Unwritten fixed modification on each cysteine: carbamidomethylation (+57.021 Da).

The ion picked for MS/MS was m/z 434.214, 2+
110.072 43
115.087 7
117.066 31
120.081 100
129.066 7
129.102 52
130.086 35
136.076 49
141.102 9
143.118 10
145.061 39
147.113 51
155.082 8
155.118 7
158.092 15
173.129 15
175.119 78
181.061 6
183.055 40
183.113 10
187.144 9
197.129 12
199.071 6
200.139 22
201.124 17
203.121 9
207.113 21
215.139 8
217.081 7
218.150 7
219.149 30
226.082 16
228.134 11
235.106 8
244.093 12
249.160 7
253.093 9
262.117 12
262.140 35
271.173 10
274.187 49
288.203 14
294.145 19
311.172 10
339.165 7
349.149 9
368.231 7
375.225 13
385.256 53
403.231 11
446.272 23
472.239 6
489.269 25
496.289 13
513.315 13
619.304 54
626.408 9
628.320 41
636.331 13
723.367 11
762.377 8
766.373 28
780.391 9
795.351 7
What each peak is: 147.113 y1 +K, 262.140 y2 +D, 375.225 y3 +I, 489.269 y4 +N, 636.331 y5 +F, 723.367 y6 +S, 780.391 y7 +G, 145.061 b2 +SG, 129.102 y1-H2O, 130.086 y1-NH3, 472.239 y4-NH3, 619.304 y5-NH3, 762.377 y7-H2O, 117.066 a2, 349.149 internal SFN, 120.081 immonium F
Sequence: SGSFNIDK (0.99)
Calculated mass: 866.4134 Da
Intensity explained: 37%
Bonds covered: 7 of 7
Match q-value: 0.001
Measured neutral mass: 866.413 Da
Residues the ladder does not order: none

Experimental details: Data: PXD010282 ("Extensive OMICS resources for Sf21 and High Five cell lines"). Organisms in this study: Spodoptera frugiperda and Trichoplusia ni. The peptides result from digestion with trypsin. These are deconvoluted peaks, so an ion of higher charge, the precursor included, can appear at its 1+ m/z.